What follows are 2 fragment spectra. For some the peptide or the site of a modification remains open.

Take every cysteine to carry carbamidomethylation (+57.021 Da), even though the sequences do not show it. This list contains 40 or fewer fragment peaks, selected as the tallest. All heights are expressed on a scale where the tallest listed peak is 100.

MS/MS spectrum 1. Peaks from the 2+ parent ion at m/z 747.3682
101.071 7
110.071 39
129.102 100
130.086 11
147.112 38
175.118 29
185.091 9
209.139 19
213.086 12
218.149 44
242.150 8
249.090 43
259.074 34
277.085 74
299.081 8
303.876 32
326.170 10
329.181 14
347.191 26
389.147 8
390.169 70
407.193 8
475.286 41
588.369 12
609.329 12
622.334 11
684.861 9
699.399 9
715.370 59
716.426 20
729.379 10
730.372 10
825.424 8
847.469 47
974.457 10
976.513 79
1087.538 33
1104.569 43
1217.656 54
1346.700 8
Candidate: M(ox)ELQEMQLKEAK
Probability: 0.50
Could also be: M(ox)EIQEMQLKEAK, probability 0.50
Mass alone cannot separate the I and L versions.
Neutral mass: 1492.722 Da
Annotated peaks (top candidate): y1 +K = 147.112, y2 +A = 218.149, y3 +E = 347.191, y4 +K = 475.286, y5 +L = 588.369, y6 +Q = 716.426, y7 +M = 847.469, y8 +E = 976.513, y9 +Q = 1104.569, y10 +L = 1217.656, y10++ = 609.329, y11 +E = 1346.700, b2 +M(ox)E = 277.085, b3 +L = 390.169, y1-H2O = 129.102, y1-NH3 = 130.086, y3-H2O = 329.181, y6-NH3 = 699.399, y9-NH3 = 1087.538, b2-CH4SO = 213.086, b2-H2O = 259.074, b3-CH4SO = 326.170, a2 = 249.090, parent-CH4SO++ = 715.370, internal LQ = 242.150, internal QEM = 389.147, imm Q = 101.071

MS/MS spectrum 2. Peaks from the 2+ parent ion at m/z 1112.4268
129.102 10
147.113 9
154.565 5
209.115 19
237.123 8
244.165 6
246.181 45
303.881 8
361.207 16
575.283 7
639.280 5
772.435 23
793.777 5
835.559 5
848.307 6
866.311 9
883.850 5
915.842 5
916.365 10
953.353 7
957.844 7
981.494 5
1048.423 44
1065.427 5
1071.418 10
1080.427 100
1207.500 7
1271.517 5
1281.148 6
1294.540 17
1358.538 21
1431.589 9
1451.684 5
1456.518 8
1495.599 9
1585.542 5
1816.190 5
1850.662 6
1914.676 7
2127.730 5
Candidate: TYEGM(ox)MHSSCQQEM(ox)MDVK
Probability: 0.35
Could also be: TYEGM(ox)MHSSCQQEMM(ox)DVK, probability 0.25; TYEGMM(ox)HSSCQQEM(ox)MDVK, probability 0.20; TYEGMM(ox)HSSCQQEMM(ox)DVK, probability 0.15
Same sequence; the site is what is uncertain.
Neutral mass: 2222.839 Da
Annotated peaks (top candidate): y1 +K = 147.113, y2 +V = 246.181, y3 +D = 361.207, y5 +M(ox)M = 639.280, y10 = 1271.517, y11 +S = 1358.538, y12 +H = 1495.599, y15++ +GM(ox)M = 915.842, b7 = 866.311, b8 +S = 953.353, b12 = 1456.518, b13 +E = 1585.542, y1-H2O = 129.102, y5-CH4SO = 575.283, y10-CH4SO = 1207.500, y11-CH4SO = 1294.540, y12-CH4SO = 1431.589, y15-CH4SO++ = 883.850, b7-H2O = 848.307, b16-CH4SO = 1914.676, a2 = 237.123, parent-CH4SO++ = 1080.427

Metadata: Sampled organism(s): Homo sapiens. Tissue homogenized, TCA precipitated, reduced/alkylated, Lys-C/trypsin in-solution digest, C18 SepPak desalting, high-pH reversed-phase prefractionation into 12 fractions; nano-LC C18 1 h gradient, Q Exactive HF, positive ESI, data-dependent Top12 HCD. Proteolysis was carried out with trypsin. Fragmentation = HCD.